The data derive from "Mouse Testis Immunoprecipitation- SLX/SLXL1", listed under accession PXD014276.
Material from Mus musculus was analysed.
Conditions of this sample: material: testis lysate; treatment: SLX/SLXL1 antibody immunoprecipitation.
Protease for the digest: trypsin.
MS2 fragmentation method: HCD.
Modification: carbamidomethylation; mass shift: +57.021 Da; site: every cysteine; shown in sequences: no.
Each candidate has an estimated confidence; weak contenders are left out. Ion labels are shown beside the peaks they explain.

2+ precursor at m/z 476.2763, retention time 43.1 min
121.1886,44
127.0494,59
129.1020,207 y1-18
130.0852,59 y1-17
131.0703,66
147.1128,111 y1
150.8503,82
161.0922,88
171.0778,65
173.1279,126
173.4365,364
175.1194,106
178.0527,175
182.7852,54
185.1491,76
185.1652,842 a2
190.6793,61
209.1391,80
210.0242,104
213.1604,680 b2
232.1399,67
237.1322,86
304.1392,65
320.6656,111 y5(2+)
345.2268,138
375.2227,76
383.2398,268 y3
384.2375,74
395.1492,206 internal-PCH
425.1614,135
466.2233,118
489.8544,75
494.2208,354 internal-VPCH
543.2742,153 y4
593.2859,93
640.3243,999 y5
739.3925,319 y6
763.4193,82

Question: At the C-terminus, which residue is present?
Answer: Lysine (K)

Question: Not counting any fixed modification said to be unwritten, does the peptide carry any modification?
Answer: None.

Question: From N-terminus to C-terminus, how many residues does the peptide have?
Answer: 8 residues in total.

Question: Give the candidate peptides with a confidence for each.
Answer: VLVPCHVK [99%]

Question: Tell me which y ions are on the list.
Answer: y1, y3, y4, y5 and y6.

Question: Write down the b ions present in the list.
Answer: b2.